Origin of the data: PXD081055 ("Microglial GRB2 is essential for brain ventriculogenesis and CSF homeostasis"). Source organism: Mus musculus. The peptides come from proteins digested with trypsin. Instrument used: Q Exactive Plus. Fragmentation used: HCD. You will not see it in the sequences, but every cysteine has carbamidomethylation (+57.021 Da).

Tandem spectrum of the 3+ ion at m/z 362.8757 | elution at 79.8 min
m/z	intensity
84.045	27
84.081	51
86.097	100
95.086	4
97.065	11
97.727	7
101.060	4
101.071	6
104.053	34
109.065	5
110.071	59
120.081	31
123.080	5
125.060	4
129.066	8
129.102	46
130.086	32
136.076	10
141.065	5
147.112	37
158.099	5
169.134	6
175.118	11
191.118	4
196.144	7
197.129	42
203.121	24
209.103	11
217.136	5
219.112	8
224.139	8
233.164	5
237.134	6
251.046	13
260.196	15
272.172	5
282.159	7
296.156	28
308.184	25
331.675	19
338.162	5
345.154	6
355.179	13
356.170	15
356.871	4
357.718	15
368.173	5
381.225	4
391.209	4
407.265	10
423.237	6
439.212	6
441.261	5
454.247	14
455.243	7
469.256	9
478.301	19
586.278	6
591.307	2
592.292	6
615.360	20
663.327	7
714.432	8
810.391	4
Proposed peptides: {"QLMVHAFIK": "very strong"}
Chemical formula: C51H83N13O11S
Calculated mass: 1085.6056 Da
Share of listed intensity explained: 76%
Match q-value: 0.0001
Protein: Dual specificity mitogen-activated protein kinase kinase 1 (Map2k1, P31938)
Location: 354-362
Protein's organism: Mus musculus
Precursor neutral mass: 1085.605 Da
Residues the ladder does not order: Q1-L2
Identified fragments: Q-NH3 immonium (84.05), K-NH3 immonium (84.08), L/I immonium (86.10), a1+ (101.07), M immonium (104.05), H immonium (110.07), F immonium (120.08), y1-H2O+ (129.10), y1-NH3+ (130.09), y1+ (147.11), internal-AF-CO (191.12), internal-HA (209.10), internal-AF (219.11), b2-H2O+ (224.14), internal-VH (237.13), y2+ (260.20), b5-H2O++ (296.16), y5++ (308.18), b6-H2O++ (331.68), b3-H2O+ (355.18), internal-HAF (356.17), precursor-H2O+++ (356.87), y6++ (357.72), internal-MVH (368.17), y3+ (407.27), y7++ (423.24), internal-MVHA (439.21), b4-H2O+ (454.25), internal-HAFI (469.26), y4+ (478.30), b5-H2O+ (591.31), b5-NH3+ (592.29), y5+ (615.36), b6-NH3+ (663.33), y6+ (714.43), b7-NH3+ (810.39)